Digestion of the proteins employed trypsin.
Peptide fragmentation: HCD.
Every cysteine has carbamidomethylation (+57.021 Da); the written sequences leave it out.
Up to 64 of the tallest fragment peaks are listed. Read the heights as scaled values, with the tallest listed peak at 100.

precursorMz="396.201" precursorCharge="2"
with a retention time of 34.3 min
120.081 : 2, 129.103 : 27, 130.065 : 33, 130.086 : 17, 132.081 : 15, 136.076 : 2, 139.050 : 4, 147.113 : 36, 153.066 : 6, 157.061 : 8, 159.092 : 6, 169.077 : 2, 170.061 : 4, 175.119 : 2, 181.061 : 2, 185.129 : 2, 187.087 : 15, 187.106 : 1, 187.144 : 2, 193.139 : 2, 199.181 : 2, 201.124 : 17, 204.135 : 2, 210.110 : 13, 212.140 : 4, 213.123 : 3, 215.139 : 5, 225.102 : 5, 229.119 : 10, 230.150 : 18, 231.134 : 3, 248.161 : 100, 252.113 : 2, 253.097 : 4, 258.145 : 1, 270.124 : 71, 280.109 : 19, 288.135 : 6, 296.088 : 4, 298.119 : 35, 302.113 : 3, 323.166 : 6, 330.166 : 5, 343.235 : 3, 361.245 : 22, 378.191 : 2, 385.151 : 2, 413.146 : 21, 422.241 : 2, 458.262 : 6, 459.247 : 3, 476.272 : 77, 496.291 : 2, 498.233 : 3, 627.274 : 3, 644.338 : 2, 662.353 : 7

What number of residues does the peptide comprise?
6 residues.

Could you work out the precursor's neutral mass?
790.387 Da, obtained as 2 × (m/z − 1.00728).

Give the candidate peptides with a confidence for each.
EWN(+0.98)ITK - near certain

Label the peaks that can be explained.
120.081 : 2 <none>, 129.103 : 27 <y1-H2O>, 130.065 : 33 <none>, 130.086 : 17 <y1-NH3>, 132.081 : 15 <none>, 136.076 : 2 <none>, 139.050 : 4 <none>, 147.113 : 36 <y1>, 153.066 : 6 <none>, 157.061 : 8 <none>, 159.092 : 6 <imm W>, 169.077 : 2 <none>, 170.061 : 4 <none>, 175.119 : 2 <none>, 181.061 : 2 <none>, 185.129 : 2 <none>, 187.087 : 15 <none>, 187.106 : 1 <none>, 187.144 : 2 <internal IT-CO>, 193.139 : 2 <none>, 199.181 : 2 <none>, 201.124 : 17 <internal N(+0.98)I-CO>, 204.135 : 2 <none>, 210.110 : 13 <none>, 212.140 : 4 <none>, 213.123 : 3 <none>, 215.139 : 5 <internal IT>, 225.102 : 5 <none>, 229.119 : 10 <internal N(+0.98)I>, 230.150 : 18 <y2-H2O>, 231.134 : 3 <y2-NH3>, 248.161 : 100 <y2>, 252.113 : 2 <none>, 253.097 : 4 <none>, 258.145 : 1 <none>, 270.124 : 71 <none>, 280.109 : 19 <none>, 288.135 : 6 <a2>, 296.088 : 4 <none>, 298.119 : 35 <b2-H2O>, 302.113 : 3 <internal WN(+0.98)>, 323.166 : 6 <y5-NH3^2>, 330.166 : 5 <internal N(+0.98)IT>, 343.235 : 3 <y3-H2O>, 361.245 : 22 <y3>, 378.191 : 2 <none>, 385.151 : 2 <none>, 413.146 : 21 <b3-H2O>, 422.241 : 2 <none>, 458.262 : 6 <y4-H2O>, 459.247 : 3 <y4-NH3>, 476.272 : 77 <y4>, 496.291 : 2 <none>, 498.233 : 3 <none>, 627.274 : 3 <b5-H2O>, 644.338 : 2 <y5-H2O>, 662.353 : 7 <y5>

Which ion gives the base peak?
m/z 248.161 is assigned as y2, that is, the last 2 residues (TK), charge 1+.

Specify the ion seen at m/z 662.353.
mz=662.353; ion=y5; description=the last 5 residues (WNITK), charge 1+

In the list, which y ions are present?
y1, y2, y3, y4 and y5.